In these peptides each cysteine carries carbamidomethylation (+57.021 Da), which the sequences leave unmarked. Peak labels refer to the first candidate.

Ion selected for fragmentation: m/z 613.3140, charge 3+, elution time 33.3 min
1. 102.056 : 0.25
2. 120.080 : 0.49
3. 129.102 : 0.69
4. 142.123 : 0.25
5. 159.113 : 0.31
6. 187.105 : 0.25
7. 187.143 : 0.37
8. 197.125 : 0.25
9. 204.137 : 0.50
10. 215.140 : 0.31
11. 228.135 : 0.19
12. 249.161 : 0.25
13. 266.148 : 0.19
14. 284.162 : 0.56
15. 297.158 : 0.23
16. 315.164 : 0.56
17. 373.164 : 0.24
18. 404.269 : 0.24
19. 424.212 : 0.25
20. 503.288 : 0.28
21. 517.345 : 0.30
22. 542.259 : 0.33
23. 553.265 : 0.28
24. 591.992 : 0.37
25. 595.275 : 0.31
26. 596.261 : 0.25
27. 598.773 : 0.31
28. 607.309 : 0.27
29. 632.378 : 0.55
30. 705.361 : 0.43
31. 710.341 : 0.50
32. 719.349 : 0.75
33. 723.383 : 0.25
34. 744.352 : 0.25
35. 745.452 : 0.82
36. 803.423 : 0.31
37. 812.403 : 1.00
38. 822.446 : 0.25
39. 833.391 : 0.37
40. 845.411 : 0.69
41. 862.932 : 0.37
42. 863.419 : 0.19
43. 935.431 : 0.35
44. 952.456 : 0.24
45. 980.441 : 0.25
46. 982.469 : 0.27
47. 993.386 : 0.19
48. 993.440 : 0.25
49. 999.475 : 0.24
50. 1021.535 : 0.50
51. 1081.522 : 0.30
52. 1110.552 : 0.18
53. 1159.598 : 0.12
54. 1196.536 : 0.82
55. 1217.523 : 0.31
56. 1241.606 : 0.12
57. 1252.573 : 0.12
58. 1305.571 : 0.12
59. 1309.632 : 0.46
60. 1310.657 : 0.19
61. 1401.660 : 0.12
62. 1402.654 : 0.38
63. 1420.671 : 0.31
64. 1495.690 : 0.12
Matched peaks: E immonium at 102.056; F immonium at 120.080; y1-H2O at 129.102; y2-NH3 at 187.105; a2 at 187.143; b2-H2O at 197.125; y2 at 204.137; b2 at 215.140; internal VQ at 228.135; b3-H2O at 284.162; y5 at 595.275; y10 2+ at 598.773; precursor-H2O 3+ at 607.309; y6-H2O at 705.361; y12-H2O 2+ at 710.341; y12 2+ at 719.349; y14 2+ at 812.403; y15 2+ at 862.932; y8-NH3 at 935.431; y8 at 952.456; y9 at 1081.522; y10 at 1196.536; y11 at 1309.632; y12-NH3 at 1420.671
Peptide call: LTSVQLDEQTKEFDGK
Reliability: very high
Modifications: none; Chemical formula: C79H128N20O30; Monoisotopic mass: 1836.9105 Da; Precursor mass error: +5.2 ppm; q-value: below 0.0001; Residues the ladder does not order: S3-V4, Q9-K11, E12-D14, G15-K16

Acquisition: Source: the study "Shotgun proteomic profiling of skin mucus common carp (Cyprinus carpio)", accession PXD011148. Species sampled: Cyprinus carpio. The sample: material: skin mucus; treatment: Ichthyophthirius multifiliis exposure by cohabitation; time: 1 day post-exposure; group: exposed 1 day. Proteins were cut into peptides with trypsin. Instrument: TripleTOF 5600.